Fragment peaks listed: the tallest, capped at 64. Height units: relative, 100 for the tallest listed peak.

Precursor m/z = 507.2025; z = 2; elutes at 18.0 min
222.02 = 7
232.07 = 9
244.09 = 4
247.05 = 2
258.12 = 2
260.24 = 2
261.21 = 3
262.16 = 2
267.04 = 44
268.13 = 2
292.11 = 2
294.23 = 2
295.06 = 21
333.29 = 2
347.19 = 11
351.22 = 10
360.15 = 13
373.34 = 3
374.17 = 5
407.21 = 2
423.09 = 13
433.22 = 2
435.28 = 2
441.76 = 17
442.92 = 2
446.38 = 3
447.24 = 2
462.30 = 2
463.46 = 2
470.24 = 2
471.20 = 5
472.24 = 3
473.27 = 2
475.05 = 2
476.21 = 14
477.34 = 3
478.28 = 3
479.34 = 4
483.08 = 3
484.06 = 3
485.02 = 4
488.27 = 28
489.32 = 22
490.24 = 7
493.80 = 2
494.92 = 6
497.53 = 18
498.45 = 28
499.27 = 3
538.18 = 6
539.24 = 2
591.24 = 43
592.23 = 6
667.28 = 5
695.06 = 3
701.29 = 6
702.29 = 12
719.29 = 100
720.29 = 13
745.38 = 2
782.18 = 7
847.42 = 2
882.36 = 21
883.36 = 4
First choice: MYQDEN(deam)GR 99%
Elemental formula: C40H60N12O17S | Calculated monoisotopic mass: 1012.3920 Da | Mass error: -1.5 ppm | Intensity explained: 70% | Protein: Alpha-1,4 glucan phosphorylase (SAMN02745229_03087, A0A1M6B4F3) | Location: 196-203 | Observed mass: 1012.390 Da
Marked peaks: 232.07 = y(2), 267.04 = a(2), 295.06 = b(2), 347.19 = y(3), 351.22 = y(6)-18^2+, 360.15 = y(6)^2+, 423.09 = b(3), 441.76 = y(7)^2+, 476.21 = y(4), 477.34 = y(4) isotope, 498.45 = p-18^2+, 538.18 = b(4), 539.24 = b(4) isotope, 591.24 = y(5), 592.23 = y(5) isotope, 667.28 = b(5), 701.29 = y(6)-18, 702.29 = y(6)-17, 719.29 = y(6), 720.29 = y(6) isotope, 782.18 = b(6), 882.36 = y(7), 883.36 = y(7) isotope

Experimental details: Sample details: medium: YCFA medium. Digestion enzyme: trypsin. Frag. method: CID. Fragment tolerance: 0.5 m/z.